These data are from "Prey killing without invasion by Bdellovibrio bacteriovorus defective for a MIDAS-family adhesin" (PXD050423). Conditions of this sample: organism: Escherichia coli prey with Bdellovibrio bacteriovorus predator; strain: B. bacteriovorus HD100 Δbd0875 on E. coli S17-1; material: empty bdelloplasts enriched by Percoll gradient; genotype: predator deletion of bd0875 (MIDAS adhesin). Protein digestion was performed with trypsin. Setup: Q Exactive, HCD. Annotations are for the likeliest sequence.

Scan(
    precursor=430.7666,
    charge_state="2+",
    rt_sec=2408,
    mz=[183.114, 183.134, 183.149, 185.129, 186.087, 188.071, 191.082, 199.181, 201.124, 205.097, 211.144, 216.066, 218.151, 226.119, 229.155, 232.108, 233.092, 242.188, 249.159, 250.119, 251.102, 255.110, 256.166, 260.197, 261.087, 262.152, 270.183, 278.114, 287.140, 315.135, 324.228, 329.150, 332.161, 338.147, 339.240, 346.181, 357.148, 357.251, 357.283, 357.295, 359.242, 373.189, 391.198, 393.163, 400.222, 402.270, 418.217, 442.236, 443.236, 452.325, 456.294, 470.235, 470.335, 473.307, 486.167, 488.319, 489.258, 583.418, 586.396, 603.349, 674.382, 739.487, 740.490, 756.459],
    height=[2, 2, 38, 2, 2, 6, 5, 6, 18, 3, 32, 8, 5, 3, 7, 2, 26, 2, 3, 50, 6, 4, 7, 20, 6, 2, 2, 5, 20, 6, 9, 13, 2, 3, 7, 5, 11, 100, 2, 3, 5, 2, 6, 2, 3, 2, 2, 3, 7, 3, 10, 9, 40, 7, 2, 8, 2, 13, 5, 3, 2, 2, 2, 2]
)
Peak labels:
260.197 y2 +LK
357.251 y3 +P
470.335 y4 +L
583.418 y5 +L
278.114 b2 +NY
391.198 b3 +L
242.188 y2-H2O
339.240 y3-H2O
452.325 y4-H2O
261.087 b2-NH3
373.189 b3-H2O
250.119 a2
183.149 int(LP-CO)
211.144 int(LP)
324.228 int(LLP)
Proposed peptide: NYLLPLK (90%)
Modified residues: none; Calculated mass: 859.5167 Da; Mass error: +2.2 ppm; Matched intensity: 56%; Backbone bonds with an ion: 4 of 6; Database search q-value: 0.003; Termini: one end was not made by the enzyme